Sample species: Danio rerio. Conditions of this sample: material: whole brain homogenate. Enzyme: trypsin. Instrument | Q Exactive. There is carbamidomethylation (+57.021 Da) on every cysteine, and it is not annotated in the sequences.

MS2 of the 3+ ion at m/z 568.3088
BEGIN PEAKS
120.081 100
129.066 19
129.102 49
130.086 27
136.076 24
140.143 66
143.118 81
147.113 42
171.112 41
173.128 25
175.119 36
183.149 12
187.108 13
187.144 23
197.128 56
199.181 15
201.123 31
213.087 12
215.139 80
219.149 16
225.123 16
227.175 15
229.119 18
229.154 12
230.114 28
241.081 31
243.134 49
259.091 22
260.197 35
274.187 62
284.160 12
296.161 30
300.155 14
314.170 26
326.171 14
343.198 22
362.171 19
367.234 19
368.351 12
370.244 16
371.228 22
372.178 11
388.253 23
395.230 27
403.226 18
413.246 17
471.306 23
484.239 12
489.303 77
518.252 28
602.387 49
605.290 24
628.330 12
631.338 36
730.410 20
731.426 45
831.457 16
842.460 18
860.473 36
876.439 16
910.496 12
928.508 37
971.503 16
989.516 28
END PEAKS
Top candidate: EIAVSTLEEELTQLK - 99%
Chemical formula: C74H127N17O28; Precursor error: +0.5 ppm; Share of listed intensity explained: 40%; Backbone bonds with an ion: 10 of 14; Order not fixed by the main ion series: E1-I2, V4-L7
Fragment annotation:
| m/z | ion |
|---|---|
| 147.113 | y1 |
| 260.197 | y2 |
| 388.253 | y3 |
| 489.303 | y4 |
| 602.387 | y5 |
| 731.426 | y6 |
| 860.473 | y7 |
| 989.516 | y8 |
| 243.134 | b2 |
| 314.170 | b3 |
| 129.102 | y1-H2O |
| 130.086 | y1-NH3 |
| 370.244 | y3-H2O |
| 371.228 | y3-NH3 |
| 842.460 | y7-H2O |
| 971.503 | y8-H2O |
| 225.123 | b2-H2O |
| 296.161 | b3-H2O |
| 395.230 | b4-H2O |
| 215.139 | a2 |
| 343.198 | internal-LTQ |
| 372.178 | internal-LEE |
Probable second peptide in the scan: AVFVDLEPTVIDEVR, charge 3, m/z 567.97; its peaks: b2 171.112, y1 175.119, y2 274.187, y5 631.338, y6 730.410, y7 831.457, y8 928.508